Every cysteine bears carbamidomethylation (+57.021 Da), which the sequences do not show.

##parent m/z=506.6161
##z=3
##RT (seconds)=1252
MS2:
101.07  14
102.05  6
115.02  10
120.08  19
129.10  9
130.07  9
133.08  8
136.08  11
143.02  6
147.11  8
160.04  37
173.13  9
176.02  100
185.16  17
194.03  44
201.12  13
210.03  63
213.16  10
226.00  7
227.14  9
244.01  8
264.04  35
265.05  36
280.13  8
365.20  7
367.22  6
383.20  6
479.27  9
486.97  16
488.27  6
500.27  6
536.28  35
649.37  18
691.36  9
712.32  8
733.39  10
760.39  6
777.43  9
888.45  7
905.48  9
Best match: LVSLAEQQLGGFQK [99%]
Molecular formula: C68H112N18O21; Theoretical neutral mass: 1516.8249 Da; Precursor error: +1.0 ppm; Backbone bonds with an ion: 7 of 13; Observed mass: 1516.826 Da
Matched peaks:
  147.11 y1
  479.27 y4
  536.28 y5
  649.37 y6
  777.43 y7
  905.48 y8
  213.16 b2
  129.10 y1-H2O
  760.39 y7-NH3
  888.45 y8-NH3
  185.16 a2
  101.07 Imm-Q
  120.08 Imm-F

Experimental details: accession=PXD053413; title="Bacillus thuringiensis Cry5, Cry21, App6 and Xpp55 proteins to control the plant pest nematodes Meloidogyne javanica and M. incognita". The sample derives from Bacillus thuringiensis. Enzymatic digestion was performed using trypsin. Mass spectrometer used: TripleTOF 6600.